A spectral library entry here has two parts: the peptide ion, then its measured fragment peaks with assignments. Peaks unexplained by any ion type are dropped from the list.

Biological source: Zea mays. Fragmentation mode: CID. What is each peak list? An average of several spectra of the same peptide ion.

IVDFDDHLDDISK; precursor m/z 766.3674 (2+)
<peaks>
234.1404 ... 175 <y2>
328.1800 ... 265 <b3>
462.2494 ... 196 <y4>
577.2716 ... 315 <y5>
590.2753 ... 154 <b5>
602.7686 ... 410 <y10++>
660.2816 ... 1000 <y11++>
690.3573 ... 266 <y6>
705.2994 ... 106 <b6>
709.8164 ... 750 <y12++>
757.3519 ... 343 <precursor-H2O++>
827.4145 ... 390 <y7>
842.3560 ... 238 <b7>
942.4383 ... 363 <y8>
955.4383 ... 144 <b8>
1057.4661 ... 414 <y9>
1185.4904 ... 253 <b10>
1204.5363 ... 214 <y10>
1298.5737 ... 179 <b11>
1319.5579 ... 611 <y11>
</peaks>
ID confidence: very high, 99%

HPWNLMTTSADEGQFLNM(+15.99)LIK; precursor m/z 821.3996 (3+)
<peaks>
373.2747 ... 230 <y3>
520.3061 ... 186 <y4>
525.7356 ... 249 <b9-H2O++>
561.2556 ... 380 <b10-H2O++>
627.7736 ... 247 <b11++>
628.2723 ... 283 <b11++ isotope>
634.3494 ... 716 <y5>
648.3171 ... 302 <b5>
692.2921 ... 327 <b12++>
720.8066 ... 283 <b13++>
747.4344 ... 839 <y6>
776.3278 ... 183 <b14-NH3++>
779.3533 ... 450 <b6>
784.8336 ... 240 <b14++>
785.3360 ... 254 <b14++ isotope>
858.3635 ... 327 <b15++>
880.4009 ... 395 <b7>
894.4982 ... 1000 <y7>
981.4500 ... 347 <b8>
1022.5555 ... 228 <y8>
1045.4419 ... 169 <b18++>
1045.9462 ... 236 <b18++ isotope>
1062.5435 ... 175 <y9-NH3>
1068.4825 ... 103 <b9>
1079.5770 ... 406 <y9>
1101.9868 ... 157 <b19++>
1139.5171 ... 187 <b10>
1323.6534 ... 136 <y11>
</peaks>
ID confidence: very high, 99%